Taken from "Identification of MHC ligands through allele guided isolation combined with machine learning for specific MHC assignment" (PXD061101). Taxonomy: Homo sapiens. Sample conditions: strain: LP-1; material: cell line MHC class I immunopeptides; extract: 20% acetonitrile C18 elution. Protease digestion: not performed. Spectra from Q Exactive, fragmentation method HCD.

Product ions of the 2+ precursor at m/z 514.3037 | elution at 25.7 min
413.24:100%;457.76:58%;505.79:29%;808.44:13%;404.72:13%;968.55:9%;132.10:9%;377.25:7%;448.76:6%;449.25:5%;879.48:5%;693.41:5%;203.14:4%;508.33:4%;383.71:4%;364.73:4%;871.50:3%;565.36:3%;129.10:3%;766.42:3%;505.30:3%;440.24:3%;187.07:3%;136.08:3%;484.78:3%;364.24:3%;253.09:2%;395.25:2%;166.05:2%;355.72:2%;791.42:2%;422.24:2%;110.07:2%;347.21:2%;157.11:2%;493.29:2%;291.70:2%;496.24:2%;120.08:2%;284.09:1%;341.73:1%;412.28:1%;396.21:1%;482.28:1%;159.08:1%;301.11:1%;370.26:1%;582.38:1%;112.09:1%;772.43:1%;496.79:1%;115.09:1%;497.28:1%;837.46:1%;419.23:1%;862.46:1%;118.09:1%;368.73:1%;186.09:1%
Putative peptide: RVRLGQDAL
Estimated probability: 0.99
Runners-up: none
Modified residues: none | Mass error: -0.6 ppm | Intensity explained: 62% | Backbone bonds with an ion: 7 of 8 | Protein match: Tapasin (TAPBP, O15533) | Location: 169-177 | Species: Homo sapiens
Fragment ions:
413.24:100% "b7 2+";457.76:58% "?";505.79:29% "precursor-NH3 2+";808.44:13% "b7-NH3";404.72:13% "b7-NH3 2+";968.55:9% "?";132.10:9% "y1";377.25:7% "?";448.76:6% "b8 2+";449.25:5% "?";879.48:5% "b8-NH3";693.41:5% "b6-NH3";203.14:4% "y2";508.33:4% "b4-NH3";383.71:4% "?";364.73:4% "?";871.50:3% "y8";565.36:3% "b5-NH3";129.10:3% "?";766.42:3% "?";505.30:3% "precursor-H2O 2+";440.24:3% "b8-NH3 2+";187.07:3% "int. DA";136.08:3% "?";484.78:3% "?";364.24:3% "?";253.09:2% "?";395.25:2% "b3-NH3";166.05:2% "?";355.72:2% "b6 2+";791.42:2% "?";422.24:2% "?";110.07:2% "?";347.21:2% "b6-NH3 2+";157.11:2% "?";493.29:2% "?";291.70:2% "b5 2+";496.24:2% "?";120.08:2% "?";284.09:1% "?";341.73:1% "?";412.28:1% "b3";396.21:1% "?";482.28:1% "?";159.08:1% "int. DA-CO";301.11:1% "int. GQD";370.26:1% "?";582.38:1% "b5";112.09:1% "imm(R-NH3)";772.43:1% "y7";496.79:1% "?";115.09:1% "?";497.28:1% "?";837.46:1% "?";419.23:1% "?";862.46:1% "?";118.09:1% "?";368.73:1% "?";186.09:1% "int. GQ"